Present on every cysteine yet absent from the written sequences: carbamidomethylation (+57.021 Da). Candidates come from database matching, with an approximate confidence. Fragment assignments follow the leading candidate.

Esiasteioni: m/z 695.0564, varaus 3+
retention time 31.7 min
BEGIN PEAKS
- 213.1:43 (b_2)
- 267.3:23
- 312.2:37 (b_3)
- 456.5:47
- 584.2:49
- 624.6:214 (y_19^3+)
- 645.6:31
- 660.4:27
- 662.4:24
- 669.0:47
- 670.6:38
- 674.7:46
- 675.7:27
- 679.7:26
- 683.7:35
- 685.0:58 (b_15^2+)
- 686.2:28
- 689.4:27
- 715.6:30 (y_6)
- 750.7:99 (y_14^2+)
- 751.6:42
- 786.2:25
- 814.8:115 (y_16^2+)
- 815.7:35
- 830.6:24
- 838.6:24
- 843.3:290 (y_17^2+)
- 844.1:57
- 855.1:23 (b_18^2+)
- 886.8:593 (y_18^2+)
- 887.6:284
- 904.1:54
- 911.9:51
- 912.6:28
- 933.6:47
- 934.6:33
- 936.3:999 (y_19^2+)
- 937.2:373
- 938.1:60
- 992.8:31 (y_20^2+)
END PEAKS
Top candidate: VLVSGGAGYIGSHAVVQLLDK
Certainty: near certain
Formula: C94H155N25O28
Mass error: +0.0 ppm
Bond coverage: 8 of 20
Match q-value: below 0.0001
From protein: UDP-glucose 4-epimerase (B2M23_07310, A0AAC9QT07)
Order not fixed by the main ion series: G6-A7, G8-V15, V16-L18, L19-K21

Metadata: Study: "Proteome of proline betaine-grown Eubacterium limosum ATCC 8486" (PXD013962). Derived from Eubacterium limosum. The sample: strain: ATCC 8486; material: cells; medium: defined medium with 50 mM proline betaine; treatment: growth substrate proline betaine. enzyme=trypsin. The peptides were measured on Orbitrap Fusion. The fragment scans are low resolution (about ±0.5 m/z).